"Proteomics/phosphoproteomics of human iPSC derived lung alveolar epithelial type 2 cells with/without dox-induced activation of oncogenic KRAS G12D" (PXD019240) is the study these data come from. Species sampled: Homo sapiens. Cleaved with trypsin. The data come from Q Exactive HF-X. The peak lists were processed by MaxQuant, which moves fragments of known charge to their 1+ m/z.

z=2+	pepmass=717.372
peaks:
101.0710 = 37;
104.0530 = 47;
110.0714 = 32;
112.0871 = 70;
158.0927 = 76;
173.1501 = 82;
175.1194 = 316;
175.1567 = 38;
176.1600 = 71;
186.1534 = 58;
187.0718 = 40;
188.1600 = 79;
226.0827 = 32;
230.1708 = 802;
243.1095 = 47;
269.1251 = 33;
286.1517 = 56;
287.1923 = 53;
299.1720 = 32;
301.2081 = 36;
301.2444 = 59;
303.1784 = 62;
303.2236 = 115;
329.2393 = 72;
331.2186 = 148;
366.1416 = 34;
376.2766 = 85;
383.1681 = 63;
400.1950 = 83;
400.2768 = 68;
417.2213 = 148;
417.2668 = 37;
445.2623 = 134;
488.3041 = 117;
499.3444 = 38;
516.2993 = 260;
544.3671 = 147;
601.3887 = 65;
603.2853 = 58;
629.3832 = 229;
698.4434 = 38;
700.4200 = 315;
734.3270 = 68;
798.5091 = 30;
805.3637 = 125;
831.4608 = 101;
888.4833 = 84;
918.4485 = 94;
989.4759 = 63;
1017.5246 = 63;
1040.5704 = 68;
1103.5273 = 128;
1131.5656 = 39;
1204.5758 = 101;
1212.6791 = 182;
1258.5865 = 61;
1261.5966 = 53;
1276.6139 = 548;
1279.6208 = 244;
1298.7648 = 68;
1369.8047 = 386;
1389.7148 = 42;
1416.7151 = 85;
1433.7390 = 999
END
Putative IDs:
  (tmt)-TNALAMGENQR | 99%
Matched intensity: 61%
Bond coverage: 10 of 10
Protein match: Protein Daple (CCDC88C, Q9P219)
Protein positions: 1243-1253
Neutral mass: 1432.729 Da
Residues whose order the peaks leave open: none
Labelled peaks: 101.0710 -> imm Q, 104.0530 -> imm M, 112.0871 -> imm R-NH3, 158.0927 -> y1-NH3, 175.1194 -> y1, 230.1708 -> tag ion, 286.1517 -> y2-NH3, 299.1720 -> internal-NAL, 303.1784 -> y2, 303.2236 -> a1, 331.2186 -> b1, 400.1950 -> y3-NH3, 417.2213 -> y3, 417.2668 -> a2, 445.2623 -> b2, 488.3041 -> a3, 516.2993 -> b3, 601.3887 -> a4, 603.2853 -> y5, 629.3832 -> b4, 700.4200 -> b5, 734.3270 -> y6, 805.3637 -> y7, 831.4608 -> b6, 888.4833 -> b7, 918.4485 -> y8, 1017.5246 -> b8, 1103.5273 -> y10, 1131.5656 -> b9, 1433.7390 -> parent